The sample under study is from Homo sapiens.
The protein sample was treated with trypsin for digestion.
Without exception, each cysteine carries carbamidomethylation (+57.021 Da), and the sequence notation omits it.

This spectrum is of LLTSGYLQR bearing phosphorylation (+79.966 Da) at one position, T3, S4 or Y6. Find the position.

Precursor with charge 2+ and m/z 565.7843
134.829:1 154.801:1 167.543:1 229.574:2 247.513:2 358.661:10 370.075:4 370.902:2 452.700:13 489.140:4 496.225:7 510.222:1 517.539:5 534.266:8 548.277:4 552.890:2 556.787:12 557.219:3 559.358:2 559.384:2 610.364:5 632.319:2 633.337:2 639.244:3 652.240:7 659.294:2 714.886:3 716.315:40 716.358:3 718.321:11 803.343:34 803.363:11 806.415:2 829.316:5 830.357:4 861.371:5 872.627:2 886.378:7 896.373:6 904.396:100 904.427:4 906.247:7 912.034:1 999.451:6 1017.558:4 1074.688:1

The site turns out to be Y6: LLTSGY[+79.9663]LQR. Judged by y5^2 at 358.661, y4 at 659.294 and y5 at 716.315, the fit is to Y6 and not to S4. Modification at Y6 explains y5^2 at 358.661, y5 at 716.315 and y6 at 803.343; modification at T3 does not.

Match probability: 99%
Fragment annotation:
- 659.294: y4
- 716.315: y5 +G
- 358.661: y5^2
- 803.343: y6 +S
- 904.396: y7 +T
- 452.700: y7^2
- 886.378: y7-18
- 489.140: internal TSGY[+79.9663]